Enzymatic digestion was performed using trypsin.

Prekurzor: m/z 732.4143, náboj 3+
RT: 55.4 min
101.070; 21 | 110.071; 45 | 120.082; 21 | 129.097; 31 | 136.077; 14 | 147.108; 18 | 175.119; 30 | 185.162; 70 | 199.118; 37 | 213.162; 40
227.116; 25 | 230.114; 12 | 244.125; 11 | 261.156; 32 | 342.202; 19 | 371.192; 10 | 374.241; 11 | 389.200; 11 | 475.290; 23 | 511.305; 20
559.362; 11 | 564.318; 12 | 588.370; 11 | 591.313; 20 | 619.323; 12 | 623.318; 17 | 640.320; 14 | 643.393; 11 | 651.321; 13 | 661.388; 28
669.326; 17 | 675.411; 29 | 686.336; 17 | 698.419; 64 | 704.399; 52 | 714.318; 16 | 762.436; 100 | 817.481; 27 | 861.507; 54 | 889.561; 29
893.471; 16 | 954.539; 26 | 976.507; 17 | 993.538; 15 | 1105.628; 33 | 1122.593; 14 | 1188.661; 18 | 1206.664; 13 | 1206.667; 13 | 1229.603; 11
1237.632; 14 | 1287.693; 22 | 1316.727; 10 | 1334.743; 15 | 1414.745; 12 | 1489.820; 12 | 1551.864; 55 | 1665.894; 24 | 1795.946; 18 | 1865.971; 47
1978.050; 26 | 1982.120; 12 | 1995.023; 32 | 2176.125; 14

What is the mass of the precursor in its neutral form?
2194.221 Da, i.e. (m/z − 1.00728) × 3.

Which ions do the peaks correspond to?
261.156 -> y2 +NK | 374.241 -> y3 +I | 475.290 -> y4 +T | 588.370 -> y5 +I | 675.411 -> y6 +S | 762.436 -> y7 +S | 861.507 -> y8 +V | 213.162 -> b2 +IV | 342.202 -> b3 +E | 889.561 -> b8 | 1105.628 -> b10 +TD | 1206.667 -> b11 +T | 1334.743 -> b12 +Q | 244.125 -> y2-17 | 1188.661 -> b11-18 | 1316.727 -> b12-18 | 185.162 -> a2 | 101.070 -> imm(Q) | 110.071 -> imm(H)

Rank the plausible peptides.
{"IVEILHALTDTQVSSITINK": 0.99}

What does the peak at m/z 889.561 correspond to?
That peak, m/z 889.561, is b8: the first 8 residues (IVEILHAL), charge 1+.